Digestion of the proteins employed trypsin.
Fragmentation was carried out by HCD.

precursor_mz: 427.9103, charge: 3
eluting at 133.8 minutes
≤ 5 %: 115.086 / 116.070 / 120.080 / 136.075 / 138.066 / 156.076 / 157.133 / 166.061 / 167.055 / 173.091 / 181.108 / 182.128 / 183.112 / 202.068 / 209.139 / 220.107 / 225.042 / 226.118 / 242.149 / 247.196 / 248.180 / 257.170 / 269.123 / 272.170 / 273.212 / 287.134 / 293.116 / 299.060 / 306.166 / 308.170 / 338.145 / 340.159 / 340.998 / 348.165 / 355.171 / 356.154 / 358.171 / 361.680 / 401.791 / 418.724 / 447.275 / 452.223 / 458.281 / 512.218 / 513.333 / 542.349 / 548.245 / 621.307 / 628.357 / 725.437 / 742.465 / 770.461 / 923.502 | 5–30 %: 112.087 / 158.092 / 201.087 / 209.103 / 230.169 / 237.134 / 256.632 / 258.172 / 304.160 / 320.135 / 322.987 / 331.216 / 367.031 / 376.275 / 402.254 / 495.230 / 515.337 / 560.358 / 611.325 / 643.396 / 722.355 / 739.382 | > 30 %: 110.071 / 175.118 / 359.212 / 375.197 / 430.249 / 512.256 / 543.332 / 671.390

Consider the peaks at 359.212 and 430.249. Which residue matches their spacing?
Observed difference: 71.037. Matching residue: alanine (A). Residue mass: 71.037.

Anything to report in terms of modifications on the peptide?
Yes. On the peptide: a TMT 6/10/11-plex tag on the N-terminus.

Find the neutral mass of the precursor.
1280.709 Da, from (m/z − 1.00728) × 3.

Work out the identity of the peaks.
imm(H) at 110.071 | imm(R-NH3) at 112.087 | y1-NH3 at 158.092 | int AE-CO at 173.091 | y1 at 175.118 | int HA-CO at 181.108 | int AE at 201.087 | int HA at 209.103 | int VH-CO at 209.139 | whole tag at 230.169 | int VH at 237.134 | int IQ at 242.149 | y4(2+) at 256.632 | y2-NH3 at 287.134 | y2 at 304.160 | y5(2+) at 306.166 | int VHA at 308.170 | int HAE-H2O at 320.135 | a1 at 331.216 | int HAE at 338.145 | y3-NH3 at 358.171 | b1 at 359.212 | y6-NH3(2+) at 361.680 | y3 at 375.197 | a2 at 402.254 | b2 at 430.249 | y4-NH3 at 495.230 | y4 at 512.256 | a3 at 515.337 | b3 at 543.332 | y5 at 611.325 | a4 at 643.396 | b4 at 671.390 | y6-NH3 at 722.355 | y6 at 739.382 | a5 at 742.465 | b5 at 770.461 | y8 at 923.502

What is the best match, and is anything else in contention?
[+229.1629]-EAIQVHAER
Assignment confidence: 0.99

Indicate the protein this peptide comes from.
Uncharacterized protein (CHLRE_01g004200v5, A0A2K3E4Z5), residues 940 to 948.

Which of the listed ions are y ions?
y1, y2, y3, y4, y5, y6 and y8.

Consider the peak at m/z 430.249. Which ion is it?
m/z 430.249 is b2: the first 2 residues (EA), charge 1+.

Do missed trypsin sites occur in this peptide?
The peptide contains none.